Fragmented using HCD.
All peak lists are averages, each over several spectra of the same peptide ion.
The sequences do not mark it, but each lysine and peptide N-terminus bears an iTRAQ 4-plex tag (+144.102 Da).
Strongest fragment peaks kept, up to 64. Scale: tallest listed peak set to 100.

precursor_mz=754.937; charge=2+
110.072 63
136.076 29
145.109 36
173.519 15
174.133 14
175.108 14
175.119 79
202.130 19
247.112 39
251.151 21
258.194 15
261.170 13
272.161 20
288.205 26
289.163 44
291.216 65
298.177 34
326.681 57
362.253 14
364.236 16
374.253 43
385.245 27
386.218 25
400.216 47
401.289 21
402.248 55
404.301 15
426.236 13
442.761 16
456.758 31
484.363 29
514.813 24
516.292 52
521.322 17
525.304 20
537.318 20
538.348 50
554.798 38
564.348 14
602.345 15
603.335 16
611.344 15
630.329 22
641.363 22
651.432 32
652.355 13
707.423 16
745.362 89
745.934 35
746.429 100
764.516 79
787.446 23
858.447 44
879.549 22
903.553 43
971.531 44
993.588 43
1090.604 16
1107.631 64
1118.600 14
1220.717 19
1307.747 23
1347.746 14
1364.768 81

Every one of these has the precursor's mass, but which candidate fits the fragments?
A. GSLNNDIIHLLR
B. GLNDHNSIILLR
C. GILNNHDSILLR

Answer A: GSLNNDIIHLLR.

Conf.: confident, 99%
Peak labels:
110.072,immonium H
145.109,tag ion
175.119,y1
202.130,b1
251.151,internal IH
261.170,a2
288.205,y2
289.163,b2
364.236,internal IIH
374.253,a3
401.289,y3
402.248,b3
516.292,b4
521.322,y4-NH3
538.348,y4
554.798,b9^2
602.345,a5
611.344,b10^2
630.329,b5
651.432,y5
745.362,b6
745.934,parent-H2O^2
746.429,parent-NH3^2
764.516,y6
858.447,b7
879.549,y7
971.531,b8
993.588,y8
1107.631,y9
1220.717,y10
1307.747,y11